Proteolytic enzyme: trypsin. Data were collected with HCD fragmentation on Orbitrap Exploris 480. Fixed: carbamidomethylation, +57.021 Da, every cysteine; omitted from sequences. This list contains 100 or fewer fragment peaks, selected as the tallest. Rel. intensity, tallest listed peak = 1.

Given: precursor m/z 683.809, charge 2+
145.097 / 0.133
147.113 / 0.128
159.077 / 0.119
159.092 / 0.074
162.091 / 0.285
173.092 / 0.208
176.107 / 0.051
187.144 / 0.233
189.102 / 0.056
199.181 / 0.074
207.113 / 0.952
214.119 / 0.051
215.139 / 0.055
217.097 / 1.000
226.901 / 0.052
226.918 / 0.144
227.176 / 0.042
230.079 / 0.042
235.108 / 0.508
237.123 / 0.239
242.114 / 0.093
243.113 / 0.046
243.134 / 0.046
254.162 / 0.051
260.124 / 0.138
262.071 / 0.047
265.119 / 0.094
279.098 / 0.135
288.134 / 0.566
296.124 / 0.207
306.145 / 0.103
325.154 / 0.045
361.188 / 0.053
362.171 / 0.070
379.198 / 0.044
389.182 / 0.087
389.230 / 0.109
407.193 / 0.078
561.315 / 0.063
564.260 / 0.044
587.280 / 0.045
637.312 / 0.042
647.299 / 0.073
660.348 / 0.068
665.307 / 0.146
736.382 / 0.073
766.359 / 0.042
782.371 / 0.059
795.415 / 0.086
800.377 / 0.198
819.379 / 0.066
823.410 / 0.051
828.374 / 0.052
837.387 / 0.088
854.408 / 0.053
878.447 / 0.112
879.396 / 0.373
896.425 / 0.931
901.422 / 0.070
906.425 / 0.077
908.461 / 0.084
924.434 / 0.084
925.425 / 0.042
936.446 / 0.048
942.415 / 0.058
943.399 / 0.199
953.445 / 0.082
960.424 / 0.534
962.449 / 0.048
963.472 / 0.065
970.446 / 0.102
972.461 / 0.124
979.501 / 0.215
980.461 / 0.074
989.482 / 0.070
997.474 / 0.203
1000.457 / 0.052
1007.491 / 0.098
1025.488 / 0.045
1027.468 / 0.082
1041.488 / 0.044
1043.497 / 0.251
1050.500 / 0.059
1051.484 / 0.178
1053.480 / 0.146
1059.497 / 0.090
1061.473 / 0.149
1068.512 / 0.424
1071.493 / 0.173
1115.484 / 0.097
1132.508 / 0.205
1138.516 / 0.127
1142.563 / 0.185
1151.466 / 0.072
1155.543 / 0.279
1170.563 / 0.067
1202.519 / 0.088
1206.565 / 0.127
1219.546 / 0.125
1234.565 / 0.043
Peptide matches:
#1 FSATPRYM[+15.9949]TYN (99%)
Bond coverage: 9 of 10
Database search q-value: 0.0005
Fragment annotation: 207.113 [a2] | 217.097 [b2-H2O] | 235.108 [b2] | 242.114 [int SAT-H2O] | 260.124 [int SAT] | 279.098 [y2-NH3] | 288.134 [b3-H2O] | 296.124 [y2] | 306.145 [b3] | 379.198 [a4] | 389.182 [b4-H2O] | 407.193 [b4] | 564.260 [int PRYM[+15.9949]] | 660.348 [b6] | 665.307 [int PRYM[+15.9949]T] | 795.415 [a7] | 823.410 [b7] | 828.374 [int PRYM[+15.9949]TY] | 896.425 [y7-CH4SO] | 942.415 [y7-H2O] | 943.399 [y7-NH3] | 960.424 [y7] | 970.446 [b8] | 997.474 [y8-CH4SO] | 1007.491 [b9-CH4SO] | 1043.497 [a9] | 1053.480 [b9-H2O] | 1061.473 [y8] | 1068.512 [y9-CH4SO] | 1071.493 [b9] | 1115.484 [y9-NH3] | 1132.508 [y9] | 1155.543 [y10-CH4SO] | 1170.563 [b10-CH4SO] | 1202.519 [y10-NH3] | 1206.565 [a10] | 1219.546 [y10] | 1234.565 [b10]